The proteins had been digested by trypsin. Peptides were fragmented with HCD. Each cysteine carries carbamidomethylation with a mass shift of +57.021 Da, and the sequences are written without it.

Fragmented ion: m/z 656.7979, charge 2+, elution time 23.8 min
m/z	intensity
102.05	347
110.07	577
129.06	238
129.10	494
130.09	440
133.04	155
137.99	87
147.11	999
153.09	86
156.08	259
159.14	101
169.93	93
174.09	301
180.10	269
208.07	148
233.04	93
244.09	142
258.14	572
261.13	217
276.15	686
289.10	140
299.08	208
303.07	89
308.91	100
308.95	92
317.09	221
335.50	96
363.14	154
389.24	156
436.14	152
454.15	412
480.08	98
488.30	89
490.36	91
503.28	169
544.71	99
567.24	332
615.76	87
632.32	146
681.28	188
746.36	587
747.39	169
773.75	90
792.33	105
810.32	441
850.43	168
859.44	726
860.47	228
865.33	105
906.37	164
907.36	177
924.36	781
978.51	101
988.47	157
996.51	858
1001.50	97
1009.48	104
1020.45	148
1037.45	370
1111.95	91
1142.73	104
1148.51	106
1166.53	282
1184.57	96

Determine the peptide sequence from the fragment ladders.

The neutral mass is 1311.581 Da for the 2+ precursor at m/z 656.7979.

y ions in order from the C-terminus, measured from water plus a proton (19.018):
y1 147.11: +128.09 = K
y2 276.15: +129.04 = E
y3 389.24: +113.09 = L/I
y4 503.28: +114.04 = N
y5 632.32: +129.04 = E
y6 746.36: +114.04 = N
y7 859.44: +113.08 = L/I
y8 996.51: +137.07 = H
From the last y ion to the intact peptide (MH+): 316.08 = a gap that this step does not resolve

b series, N-terminal residue first, counted from a proton (1.007):
b 317.09: +316.08 = a gap that this step does not resolve
b 454.15: +137.06 = H
b 567.24: +113.09 = L/I
b 681.28: +114.04 = N
b 810.32: +129.04 = E
b 924.36: +114.04 = N
b 1037.45: +113.09 = L/I
Last b -> MH+ - H2O (whole peptide): 257.13 = tentatively A + W, or E + K, order unknown

So far the sequence reads {316.08}HLNENLEK, with masses in place of the unread parts. Any L could be I.

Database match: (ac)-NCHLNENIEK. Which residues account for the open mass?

316.08 Da is (ac)-NC(cam), whose residues add up to 316.084.
The peptide's calculated mass is 1311.588 Da.

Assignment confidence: high, 99%
Labelled peaks: Imm-E at 102.05, Imm-H at 110.07, a1 at 129.06, y1-H2O at 129.10, y1-NH3 at 130.09, Imm-C(cam) at 133.04, y1 at 147.11, internal NE at 244.09, y2-H2O at 258.14, y2 at 276.15, a2 at 289.10, b2-H2O at 299.08, b2 at 317.09, y3 at 389.24, b3-H2O at 436.14, b3 at 454.15, y4 at 503.28, b4 at 567.24, y5 at 632.32, b5 at 681.28, y6 at 746.36, b6 at 810.32, y7 at 859.44, b7 at 924.36, y8-H2O at 978.51, y8 at 996.51, b8 at 1037.45